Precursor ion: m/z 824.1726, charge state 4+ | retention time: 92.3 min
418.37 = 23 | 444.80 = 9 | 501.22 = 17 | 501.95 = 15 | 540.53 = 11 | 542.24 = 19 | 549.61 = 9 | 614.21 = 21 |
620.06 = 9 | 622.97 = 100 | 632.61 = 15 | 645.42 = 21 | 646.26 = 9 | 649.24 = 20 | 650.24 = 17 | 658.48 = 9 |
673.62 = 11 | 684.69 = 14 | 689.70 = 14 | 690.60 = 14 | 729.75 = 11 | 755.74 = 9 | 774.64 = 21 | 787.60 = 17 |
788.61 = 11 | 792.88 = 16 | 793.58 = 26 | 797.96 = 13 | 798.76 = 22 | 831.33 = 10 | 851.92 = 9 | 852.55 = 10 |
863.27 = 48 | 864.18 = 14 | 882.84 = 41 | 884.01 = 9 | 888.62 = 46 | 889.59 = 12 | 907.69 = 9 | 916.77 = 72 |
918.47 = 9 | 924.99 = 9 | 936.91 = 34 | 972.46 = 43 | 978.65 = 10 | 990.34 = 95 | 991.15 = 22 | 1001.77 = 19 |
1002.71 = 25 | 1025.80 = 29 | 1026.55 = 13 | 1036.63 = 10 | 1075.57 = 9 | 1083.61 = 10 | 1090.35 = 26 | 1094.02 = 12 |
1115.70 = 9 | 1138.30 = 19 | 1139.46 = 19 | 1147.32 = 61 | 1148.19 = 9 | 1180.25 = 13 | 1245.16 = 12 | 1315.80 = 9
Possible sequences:
1. (+304.21)-IGGLENLNEAFEEDIIQSVLRP(+15.99)SNC(+57.02)R | moderate
Assignments: y5 = 649.24; y7 = 918.47; y11^2 = 673.62; y13^2 = 787.60; y15^2 = 916.77; y16^2 = 990.34; y17^2 = 1025.80; y18^2 = 1090.35; y19^2 = 1147.32; b1 = 418.37; b4 = 645.42; b5 = 774.64; b6 = 888.62; b7 = 1001.77; b8 = 1115.70; b9^2 = 622.97; b10 = 1315.80; b20^2 = 1245.16; y14^2 or b13-18^2 = 851.92; b4 iso1 = 646.26; b6 iso1 = 889.59

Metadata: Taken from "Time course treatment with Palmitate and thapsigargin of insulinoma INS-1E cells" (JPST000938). Organism(s): Rattus rattus. Sample conditions: material: INS-1E insulinoma cells; strain: INS-1E. For digestion, trypsin was used. Acquired on LTQ Orbitrap Velos with CID. The fragment scans are low resolution (about ±0.5 m/z).